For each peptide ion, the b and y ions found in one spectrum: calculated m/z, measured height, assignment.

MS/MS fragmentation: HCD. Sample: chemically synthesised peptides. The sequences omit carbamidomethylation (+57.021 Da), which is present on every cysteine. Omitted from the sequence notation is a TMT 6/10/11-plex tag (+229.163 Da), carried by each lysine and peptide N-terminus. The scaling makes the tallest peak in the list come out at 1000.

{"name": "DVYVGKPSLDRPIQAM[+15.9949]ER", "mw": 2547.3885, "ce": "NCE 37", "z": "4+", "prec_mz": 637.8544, "masses": [175.119, 304.162, 345.197, 444.266, 508.769, 522.234, 560.842, 563.663, 607.329, 633.708, 650.293, 652.884, 676.395, 700.074, 706.397, 709.426, 714.867, 735.407, 749.085, 763.419, 766.940, 792.100, 860.429], "heights": [773, 136, 409, 318, 182, 45, 1000, 455, 455, 45, 91, 136, 182, 227, 136, 91, 91, 45, 91, 91, 409, 91, 91], "assignment": ["y1", "y2", "b1", "b2", "y8²⁺", "y4", "b6²⁺", "b11³⁺", "b3", "b13³⁺", "y5", "b8²⁺", "b14³⁺", "b15³⁺", "b4", "b9²⁺", "y12²⁺", "y17³⁺", "b16³⁺", "b5", "b10²⁺", "b17³⁺", "y7"]}

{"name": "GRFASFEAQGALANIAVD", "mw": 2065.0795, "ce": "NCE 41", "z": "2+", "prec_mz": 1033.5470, "masses": [233.113, 287.192, 443.293, 612.322, 640.833, 676.351, 732.893, 748.430, 768.412, 825.433, 895.499, 1024.541, 1095.578, 1223.637, 1280.658, 1351.696, 1535.817], "heights": [40, 20, 40, 390, 1000, 800, 250, 30, 90, 130, 30, 100, 70, 30, 40, 60, 20], "assignment": ["y2", "b1", "b2", "b9²⁺", "b10²⁺", "b11²⁺", "b12²⁺", "b5", "b13²⁺", "b14²⁺", "b6", "b7", "b8", "b9", "b10", "b11", "b13"]}

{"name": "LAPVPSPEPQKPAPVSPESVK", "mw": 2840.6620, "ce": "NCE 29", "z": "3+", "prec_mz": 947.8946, "masses": [343.254, 376.276, 414.291, 475.344, 511.344, 536.316, 562.376, 610.413, 620.361, 691.419, 788.472, 794.497, 798.990, 801.985, 850.511, 875.504, 886.030, 911.546, 974.572, 984.090, 1020.593, 1024.593, 1027.606, 1068.109, 1071.625, 1116.636, 1117.646, 1140.654, 1142.662, 1166.170, 1184.170, 1214.696, 1233.704, 1239.715, 1245.704, 1250.215, 1596.973, 1602.962, 1771.052, 1822.084], "heights": [582, 273, 1000, 55, 91, 55, 182, 691, 18, 18, 418, 146, 164, 727, 55, 291, 309, 800, 36, 91, 309, 327, 91, 36, 491, 836, 200, 36, 73, 55, 36, 527, 36, 800, 73, 200, 36, 36, 18, 55], "assignment": ["b1", "y1", "b2", "y2", "b3", "y8²⁺", "y3", "b4", "y10²⁺", "y4", "y5", "b6", "y11²⁺", "b11²⁺", "b12²⁺", "y6", "b13²⁺", "y13²⁺", "y7", "b15²⁺", "b8", "y15²⁺", "b16²⁺", "y16²⁺", "y8", "y17²⁺", "b9", "b18²⁺", "y9", "y18²⁺", "b19²⁺", "y19²⁺", "b20²⁺", "y10", "b10", "y20²⁺", "y11", "b11", "b13", "y13"]}